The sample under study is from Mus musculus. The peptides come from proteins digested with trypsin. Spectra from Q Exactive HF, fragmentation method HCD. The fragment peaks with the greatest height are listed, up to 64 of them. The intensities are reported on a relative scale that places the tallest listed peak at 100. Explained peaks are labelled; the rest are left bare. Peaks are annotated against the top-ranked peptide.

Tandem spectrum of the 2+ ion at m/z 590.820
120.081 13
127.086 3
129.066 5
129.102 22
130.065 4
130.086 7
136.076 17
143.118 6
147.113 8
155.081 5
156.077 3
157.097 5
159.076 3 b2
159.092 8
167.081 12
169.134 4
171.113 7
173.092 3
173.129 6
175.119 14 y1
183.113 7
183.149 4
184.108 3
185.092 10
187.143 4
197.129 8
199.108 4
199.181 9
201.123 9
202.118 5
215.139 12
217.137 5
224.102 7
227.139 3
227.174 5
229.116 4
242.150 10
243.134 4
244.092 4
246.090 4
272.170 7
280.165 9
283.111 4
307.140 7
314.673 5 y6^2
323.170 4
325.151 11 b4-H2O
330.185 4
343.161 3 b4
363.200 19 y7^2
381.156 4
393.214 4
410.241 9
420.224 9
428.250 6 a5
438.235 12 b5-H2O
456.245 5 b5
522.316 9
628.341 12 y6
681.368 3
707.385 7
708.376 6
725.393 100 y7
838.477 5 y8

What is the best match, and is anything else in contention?
TGPSLPPGTPTR 0.99

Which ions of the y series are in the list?
y1, y6, y7 and y8.